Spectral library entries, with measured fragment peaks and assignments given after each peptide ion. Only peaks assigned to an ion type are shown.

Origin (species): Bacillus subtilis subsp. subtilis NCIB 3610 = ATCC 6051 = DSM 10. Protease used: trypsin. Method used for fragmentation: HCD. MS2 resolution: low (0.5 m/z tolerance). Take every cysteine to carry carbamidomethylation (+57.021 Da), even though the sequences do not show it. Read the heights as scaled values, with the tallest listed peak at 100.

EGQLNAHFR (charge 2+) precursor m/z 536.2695
297.1 74 b3-H2O
315.1 27 b3
322.2 49 y2
379.2 14 y6++
410.2 11 b4-H2O
459.2 44 y3
471.8 20 y8++
527.5 73 prec-H2O++
530.2 53 y4
644.2 100 y5
645.2 24 y5 13C
757.3 59 y6
758.3 19 y6 13C
Posterior probability: 99%

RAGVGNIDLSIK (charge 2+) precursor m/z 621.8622
228.1 55 b2
260.1 26 y2
278.2 30 b6++
285.1 35 b3
347.3 25 y3
392.3 25 b8++
460.2 24 y4
508.3 36 y10++
555.3 28 b6
613.1 49 prec-H2O++
766.3 16 b8-NH3
783.3 100 b8
965.4 19 b10-H2O
983.4 46 b10
1015.6 98 y10
1068.5 20 y11-H2O or a11
1096.6 19 b11
Posterior probability: 99%

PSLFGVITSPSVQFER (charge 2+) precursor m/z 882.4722
270.2 5 a3
280.1 45 b3-H2O
298.2 42 b3
304.1 11 y2
417.2 30 a4
427.2 5 b4-H2O
445.2 11 b4
474.2 11 a5
484.2 23 b5-H2O
485.1 6 b5-H2O 13C
502.2 18 b5
573.3 30 a6 or y10-H2O++
579.1 7 y4
583.2 15 b6-H2O
601.2 29 b6
602.2 6 b6 13C
686.3 6 a7
714.5 11 b7
862.4 49 y7
863.4 11 y7 13C
949.5 43 y8
950.6 10 y8 13C
1050.5 97 y9
1051.7 26 y9 13C
1163.5 100 y10
1164.6 42 y10 13C
Posterior probability: 99%

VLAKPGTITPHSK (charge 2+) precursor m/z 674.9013
213.2 35 b2
234.1 9 y2
256.1 4 a3
284.2 12 b3
371.2 8 y3
450.2 8 y4-H2O
460.3 4 y9-H2O++
468.2 45 y4
469.2 18 y4 13C
533.4 12 y10++
569.1 15 y5 or y11++
666.0 5 prec-H2O++
840.3 6 y8
881.4 4 b9
919.4 11 y9-H2O
937.5 100 y9
938.6 34 y9 13C
1136.6 8 y11
1137.6 4 y11 13C
Posterior probability: 99%